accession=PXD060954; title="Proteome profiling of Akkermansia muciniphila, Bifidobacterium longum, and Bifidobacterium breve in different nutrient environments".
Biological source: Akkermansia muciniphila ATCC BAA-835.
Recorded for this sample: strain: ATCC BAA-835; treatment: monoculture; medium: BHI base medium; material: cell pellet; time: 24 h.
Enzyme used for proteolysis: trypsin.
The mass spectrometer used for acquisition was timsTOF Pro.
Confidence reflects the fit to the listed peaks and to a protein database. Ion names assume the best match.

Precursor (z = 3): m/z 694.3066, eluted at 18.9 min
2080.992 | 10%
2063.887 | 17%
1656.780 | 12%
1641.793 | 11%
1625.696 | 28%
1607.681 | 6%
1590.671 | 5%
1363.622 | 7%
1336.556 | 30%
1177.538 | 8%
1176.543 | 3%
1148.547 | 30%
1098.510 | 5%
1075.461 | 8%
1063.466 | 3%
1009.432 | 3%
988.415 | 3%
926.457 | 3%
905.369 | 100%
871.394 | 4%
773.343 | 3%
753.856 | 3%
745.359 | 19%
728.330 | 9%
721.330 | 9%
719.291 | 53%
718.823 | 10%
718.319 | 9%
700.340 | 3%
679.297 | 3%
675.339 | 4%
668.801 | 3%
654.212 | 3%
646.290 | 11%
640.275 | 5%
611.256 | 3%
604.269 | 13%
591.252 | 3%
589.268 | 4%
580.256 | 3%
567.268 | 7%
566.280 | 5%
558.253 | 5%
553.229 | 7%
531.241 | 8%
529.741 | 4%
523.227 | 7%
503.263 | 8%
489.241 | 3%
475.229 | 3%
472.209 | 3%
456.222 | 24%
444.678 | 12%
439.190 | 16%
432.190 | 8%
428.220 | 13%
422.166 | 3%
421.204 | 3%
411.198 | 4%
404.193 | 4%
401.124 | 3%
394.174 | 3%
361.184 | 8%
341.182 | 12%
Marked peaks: 361.184 y3 +DAR, 489.241 y4 +Q, 604.269 y5 +D, 719.291 y6 +D, 905.369 y7 +W, 1075.461 y9 +GI, 640.275 y11++ +GM(ox), 1336.556 y12 +G, 718.319 y13++ +V, 1625.696 y14 +W(kyn), 456.222 b5, 646.290 b6 +W(kyn), 745.359 b7 +V, 1063.466 b11, 1176.543 b12 +I, 472.209 y4-NH3, 444.678 y7-NH3++, 529.741 y9-NH3++, 1607.681 y14-H2O, 439.190 b5-NH3, 728.330 b7-NH3, 988.415 b10-H2O, 1148.547 a12, 404.193 int(W(kyn)VGG), 475.229 int(GNIW(kyn)), 718.823 y13++ isotope
Match: GNGNIW(kyn)VGGM(ox)GIWDDQDAR
Assignment confidence: 0.90
Mods: oxidation to kynurenine on W6 and oxidation on M10; Chemical formula: C87H129N27O31S; Precursor error: -4.3 ppm; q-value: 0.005; Protein match: Outer membrane autotransporter barrel domain protein (Amuc_0687, B2UPY9); Position in protein: 770-788; Protein's organism: Akkermansia muciniphila; Observed mass: 2079.898 Da